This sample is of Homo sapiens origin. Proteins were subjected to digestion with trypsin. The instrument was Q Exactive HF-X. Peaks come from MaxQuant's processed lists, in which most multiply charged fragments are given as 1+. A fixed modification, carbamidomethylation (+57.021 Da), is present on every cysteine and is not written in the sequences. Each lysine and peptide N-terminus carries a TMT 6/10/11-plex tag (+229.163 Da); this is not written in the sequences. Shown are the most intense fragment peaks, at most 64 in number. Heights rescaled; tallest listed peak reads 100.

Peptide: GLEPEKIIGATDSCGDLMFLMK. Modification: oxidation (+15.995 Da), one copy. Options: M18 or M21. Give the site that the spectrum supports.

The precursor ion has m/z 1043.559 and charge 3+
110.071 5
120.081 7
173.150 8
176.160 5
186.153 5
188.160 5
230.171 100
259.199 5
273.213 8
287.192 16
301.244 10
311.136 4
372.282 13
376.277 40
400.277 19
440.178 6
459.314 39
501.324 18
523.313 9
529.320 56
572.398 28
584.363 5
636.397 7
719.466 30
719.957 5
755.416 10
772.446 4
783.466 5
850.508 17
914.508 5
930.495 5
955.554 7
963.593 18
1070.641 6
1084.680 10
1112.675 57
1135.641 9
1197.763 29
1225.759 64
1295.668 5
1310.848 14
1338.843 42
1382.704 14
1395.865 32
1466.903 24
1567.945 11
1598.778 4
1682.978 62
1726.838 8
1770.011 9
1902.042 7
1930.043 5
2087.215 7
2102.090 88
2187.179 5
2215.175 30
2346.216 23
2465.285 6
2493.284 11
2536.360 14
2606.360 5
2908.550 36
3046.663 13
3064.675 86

The ion evidence from y2 at 523.313, b18 at 2346.216 and b19 at 2493.284 matches a modified M21 and not a modification on M18. The modification is on M21: GLEPEKIIGATDSCGDLMFLM[Oxidation]K.

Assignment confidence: very high, 99%
Fragment annotation: 230.171 -> cleaved tag, 2102.090 -> b16, 1225.759 -> b7, 1682.978 -> b12, 1112.675 -> b6, 529.320 -> b3, 1338.843 -> b8, 376.277 -> y1, 459.314 -> y2-CH4SO, 1395.865 -> b9, 2215.175 -> b17, 719.466 -> y4-CH4SO, 1197.763 -> a7, 572.398 -> y3-CH4SO, 1466.903 -> b10, 2346.216 -> b18, 400.277 -> b2, 501.324 -> a3, 963.593 -> y6-CH4SO, 850.508 -> y5-CH4SO, 287.192 -> b1, 2536.360 -> y19-CH4SO, 1382.704 -> y10-CH4SO, 1310.848 -> a8, 372.282 -> a2, 2493.284 -> b19, 1567.945 -> b11, 1084.680 -> a6, 755.416 -> b5, 1770.011 -> b13, 523.313 -> y2, 1135.641 -> y8-CH4SO, 1726.838 -> y14-CH4SO, 636.397 -> y3, 1902.042 -> a14, 120.081 -> imm. F, 2465.285 -> a19, 259.199 -> a1, 2187.179 -> a17, 1930.043 -> b14, 783.466 -> y4, 914.508 -> y5, 1295.668 -> y9-CH4SO, 584.363 -> int. PEK, 2606.360 -> b20, 1598.778 -> y12-CH4SO